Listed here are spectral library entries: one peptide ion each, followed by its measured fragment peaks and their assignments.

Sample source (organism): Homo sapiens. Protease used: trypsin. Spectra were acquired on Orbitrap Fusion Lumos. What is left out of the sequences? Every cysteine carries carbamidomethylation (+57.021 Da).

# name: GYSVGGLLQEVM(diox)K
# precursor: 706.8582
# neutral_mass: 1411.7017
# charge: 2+
m/z | Relative intensity (%) | label
1006.527 | 100 | y9
193.098 | 46 | a2
290.115 | 41 | b3-18
308.125 | 34 | b3
779.399 | 30 | y6
221.093 | 28 | b2
949.506 | 25 | y8
159.114 | 23 | internal-SV-28
310.145 | 21 | y2
666.314 | 19 | y5
136.076 | 19 | immonium Y
1192.629 | 18 | y11
538.255 | 17 | y4
1105.597 | 15 | y10
409.215 | 14 | y3
649.290 | 13 | y5-17
361.188 | 10 | 
389.183 | 8 | b4-18
187.109 | 8 | internal-SV
147.113 | 7 | y1
892.482 | 5 | y7
415.114 | 5 | 
648.304 | 5 | y5-18
228.135 | 5 | internal-GGL
396.226 | 5 | 
129.102 | 4 | y1-18
141.102 | 4 | 
344.161 | 4 | 
175.120 | 4 | 
520.247 | 4 | y4-18
347.135 | 3 | 
283.142 | 3 | 
535.189 | 3 | 
989.501 | 3 | y9-17
588.314 | 3 | 
453.245 | 3 | 
598.319 | 3 | 
436.219 | 3 | 
284.198 | 3 | internal-GLL
341.221 | 3 | internal-GGLL
413.243 | 3 | 
263.104 | 3 | internal-VM(diox)
258.110 | 3 | internal-QE
587.328 | 3 | 
684.216 | 3 | 
414.231 | 3 | 
379.200 | 3 | 
193.079 | 3 | 
171.113 | 2 | internal-GL
697.388 | 2 | 
536.185 | 2 | 
301.155 | 2 | 
680.352 | 2 | 
242.150 | 2 | internal-LQ
558.295 | 2 | 
1395.854 | 2 | 
918.046 | 2 | 
643.134 | 2 | 
110.072 | 2 | 
358.169 | 2 | 
159.101 | 2 | 
351.202 | 2 | 
210.026 | 2 | 
354.171 | 2 | 
Confidence: 0.90